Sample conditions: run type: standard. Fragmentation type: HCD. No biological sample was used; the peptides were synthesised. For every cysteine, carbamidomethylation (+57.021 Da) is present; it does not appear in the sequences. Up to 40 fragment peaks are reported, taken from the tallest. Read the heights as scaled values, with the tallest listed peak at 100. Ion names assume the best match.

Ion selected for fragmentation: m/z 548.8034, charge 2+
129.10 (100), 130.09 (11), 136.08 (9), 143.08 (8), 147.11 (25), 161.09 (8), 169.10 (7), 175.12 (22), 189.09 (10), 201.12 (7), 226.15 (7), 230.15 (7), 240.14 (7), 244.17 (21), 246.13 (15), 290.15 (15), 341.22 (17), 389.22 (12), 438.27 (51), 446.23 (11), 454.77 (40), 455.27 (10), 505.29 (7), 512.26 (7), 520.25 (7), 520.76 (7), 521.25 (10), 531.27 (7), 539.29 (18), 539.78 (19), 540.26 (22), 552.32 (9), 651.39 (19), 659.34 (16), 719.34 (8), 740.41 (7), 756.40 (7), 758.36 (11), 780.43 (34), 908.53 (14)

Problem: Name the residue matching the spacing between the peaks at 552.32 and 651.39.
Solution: It works out to 99.07, which fits valine (V) (residue mass 99.07).

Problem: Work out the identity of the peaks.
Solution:
147.11: y1
244.17: y2
341.22: y3
438.27: y4
552.32: y5
651.39: y6
780.43: y7
908.53: y8
454.77: y8²⁺
505.29: y9²⁺
189.09: b2
659.34: b6
756.40: b7
129.10: y1-H2O
130.09: y1-NH3
226.15: y2-H2O
161.09: a2
230.15: internal-TK

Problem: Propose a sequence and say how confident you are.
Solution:
1) STKEVNPPPK (confidence 0.99)